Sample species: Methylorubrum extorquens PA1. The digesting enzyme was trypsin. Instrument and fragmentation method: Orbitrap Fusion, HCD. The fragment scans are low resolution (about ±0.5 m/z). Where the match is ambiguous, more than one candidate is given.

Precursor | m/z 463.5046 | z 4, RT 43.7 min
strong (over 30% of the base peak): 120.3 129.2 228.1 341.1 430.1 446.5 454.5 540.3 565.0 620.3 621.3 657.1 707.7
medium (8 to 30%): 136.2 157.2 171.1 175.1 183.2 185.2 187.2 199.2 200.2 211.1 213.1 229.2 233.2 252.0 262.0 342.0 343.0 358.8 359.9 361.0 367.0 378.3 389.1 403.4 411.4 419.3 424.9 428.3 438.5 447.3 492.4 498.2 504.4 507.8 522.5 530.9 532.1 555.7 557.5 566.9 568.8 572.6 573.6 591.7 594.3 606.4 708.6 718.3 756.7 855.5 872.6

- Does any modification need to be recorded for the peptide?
  None to report.

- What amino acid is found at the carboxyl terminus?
  Lysine, K.

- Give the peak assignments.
  b(9)-H2O^2 454.5, y(10)^2 565.0, b(2) 228.1, y(1)-H2O 129.2, y(13)^2 707.7, y(12)^2 657.1, b(3) 341.1, y(6)^2 359.9, a(2) 200.2, y(2) 262.0, b(2)-NH3 211.1, y(6) 718.3, b(4) or y(12)^3 438.5, y(7) 855.5

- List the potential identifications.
  LNLPTALDSAHQSKLDK
Chance of being right: 99%
Lower-ranked matches: -

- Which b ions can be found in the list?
  b2 and b3.

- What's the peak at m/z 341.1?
  Assignment for m/z 341.1: b(3), i.e. the first 3 residues (LNL), charge 1+.